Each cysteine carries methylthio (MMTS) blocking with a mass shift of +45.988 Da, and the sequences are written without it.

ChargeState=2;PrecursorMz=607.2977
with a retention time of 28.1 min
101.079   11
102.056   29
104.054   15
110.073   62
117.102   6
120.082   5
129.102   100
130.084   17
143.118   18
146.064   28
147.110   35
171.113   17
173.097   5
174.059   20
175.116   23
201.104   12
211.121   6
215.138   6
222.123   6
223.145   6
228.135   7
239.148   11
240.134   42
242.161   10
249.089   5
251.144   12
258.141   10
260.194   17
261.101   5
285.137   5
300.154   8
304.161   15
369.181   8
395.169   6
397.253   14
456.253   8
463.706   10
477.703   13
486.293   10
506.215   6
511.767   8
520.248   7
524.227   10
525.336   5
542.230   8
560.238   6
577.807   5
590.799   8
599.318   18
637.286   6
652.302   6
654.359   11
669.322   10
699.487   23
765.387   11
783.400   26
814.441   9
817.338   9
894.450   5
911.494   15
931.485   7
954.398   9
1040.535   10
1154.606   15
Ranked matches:
1) [+42.0106]-MEKEEQHLK | secure
Calculated monoisotopic mass: 1212.5809 Da | Error: -0.0 ppm | Matched intensity: 53% | Cleavages seen: 7 of 8 | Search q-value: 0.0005 | Order taken from the database: E5-Q6
Identified fragments: imm. E at 102.056; imm. M at 104.054; imm. H at 110.073; y(1)-H2O at 129.102; y(1)-NH3 at 130.084; a(1) at 146.064; y(1) at 147.110; b(1) at 174.059; y(2) at 260.194; internal EQH at 395.169; y(3) at 397.253; y(7)++ at 456.253; b(7)++ at 477.703; y(8)-H2O++ at 511.767; b(4)-H2O at 542.230; b(4) at 560.238; y(5) at 654.359; y(6)-H2O at 765.387; y(6) at 783.400; b(6) at 817.338; y(7) at 911.494; b(7) at 954.398; y(8) at 1040.535

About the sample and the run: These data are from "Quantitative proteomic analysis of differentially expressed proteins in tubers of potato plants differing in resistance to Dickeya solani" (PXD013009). Sample from Solanum tuberosum. Lyophilized tuber tissue solubilized in ammonium bicarbonate/SDS, acetone precipitated, Lys-C and trypsin digested; nanoACQUITY BEH C18 nano-LC (5-35% acetonitrile, 180 min) coupled to Q Exactive, data-dependent MS/MS. Digestion of the proteins employed trypsin. The instrument in this experiment was Q Exactive.